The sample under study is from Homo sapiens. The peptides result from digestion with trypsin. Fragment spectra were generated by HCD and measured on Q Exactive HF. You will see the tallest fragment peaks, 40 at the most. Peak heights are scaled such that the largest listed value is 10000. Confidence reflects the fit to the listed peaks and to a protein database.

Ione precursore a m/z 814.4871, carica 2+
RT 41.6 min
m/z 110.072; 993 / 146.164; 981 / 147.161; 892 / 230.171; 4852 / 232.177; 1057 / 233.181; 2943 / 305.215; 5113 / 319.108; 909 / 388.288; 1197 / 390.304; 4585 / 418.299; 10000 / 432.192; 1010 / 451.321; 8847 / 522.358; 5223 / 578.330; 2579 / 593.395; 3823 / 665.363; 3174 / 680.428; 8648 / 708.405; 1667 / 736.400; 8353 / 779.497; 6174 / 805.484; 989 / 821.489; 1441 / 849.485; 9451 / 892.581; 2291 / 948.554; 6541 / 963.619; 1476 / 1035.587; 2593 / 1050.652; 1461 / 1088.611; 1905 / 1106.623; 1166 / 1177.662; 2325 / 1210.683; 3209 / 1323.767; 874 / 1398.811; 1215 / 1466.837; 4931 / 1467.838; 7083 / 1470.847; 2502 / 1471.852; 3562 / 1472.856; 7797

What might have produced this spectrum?
(tmtpro)-IC(cam)SAIVSAAK(tmtpro) (firm, 99%)

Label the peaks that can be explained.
{"451.32": "y1+", "522.36": "y2+", "593.40": "y3+", "680.43": "y4+", "779.50": "y5+", "892.58": "y6+", "963.62": "y7+", "1050.65": "y8+", "1210.68": "y9+", "418.30": "b1+", "578.33": "b2+", "665.36": "b3+", "736.40": "b4+", "849.49": "b5+", "948.55": "b6+", "1035.59": "b7+", "1106.62": "b8+", "1177.66": "b9+", "1088.61": "b8-H2O+", "390.30": "a1+", "708.41": "a4+", "821.49": "a5+", "805.48": "parent-H2O++", "319.11": "int(C(cam)SA)", "432.19": "int(C(cam)SAI)", "305.22": "tag ion"}

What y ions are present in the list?
y1, y2, y3, y4, y5, y6, y7, y8 and y9.

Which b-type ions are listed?
b1, b2, b3, b4, b5, b6, b7, b8 and b9.